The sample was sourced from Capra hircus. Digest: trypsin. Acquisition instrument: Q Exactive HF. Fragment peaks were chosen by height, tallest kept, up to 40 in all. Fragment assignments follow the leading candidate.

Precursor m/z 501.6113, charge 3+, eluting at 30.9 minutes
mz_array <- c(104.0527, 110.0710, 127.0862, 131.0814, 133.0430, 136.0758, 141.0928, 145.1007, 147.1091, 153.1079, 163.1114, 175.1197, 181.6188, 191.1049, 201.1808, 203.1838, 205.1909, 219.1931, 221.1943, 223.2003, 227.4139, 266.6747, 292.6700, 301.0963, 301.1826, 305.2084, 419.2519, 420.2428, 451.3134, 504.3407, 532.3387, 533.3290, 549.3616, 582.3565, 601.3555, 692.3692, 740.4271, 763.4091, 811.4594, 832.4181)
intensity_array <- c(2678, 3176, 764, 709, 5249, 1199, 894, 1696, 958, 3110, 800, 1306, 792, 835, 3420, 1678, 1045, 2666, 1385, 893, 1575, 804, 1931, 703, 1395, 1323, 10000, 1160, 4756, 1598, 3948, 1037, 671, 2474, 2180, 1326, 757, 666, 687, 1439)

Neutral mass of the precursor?
1501.812 Da. Working: subtract the proton mass 1.00728 from the m/z, then multiply by 3.

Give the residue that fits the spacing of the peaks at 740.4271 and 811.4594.
The residue mass of alanine (A) is 71.0371, which matches the gap of 71.0323.

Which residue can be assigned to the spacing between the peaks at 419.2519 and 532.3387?
Taking the difference yields 113.0868, in agreement with leucine or isoleucine (L/I), residue mass 113.0841.

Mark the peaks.
  104.0527 imm(M)
  133.0430 imm(C(cam))
  419.2519 b1
  451.3134 y1
  504.3407 a2
  532.3387 b2
  582.3565 y2
  692.3692 b3
  740.4271 y4
  763.4091 b4
  811.4594 y5
  832.4181 b5-H2O

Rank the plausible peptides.
[iTRAQ8plex]-NLC[Carbamidomethyl]ASAMK[iTRAQ8plex] [very strong, 99%]

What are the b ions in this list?
b1, b2, b3 and b4.

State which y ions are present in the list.
y1, y2, y4 and y5.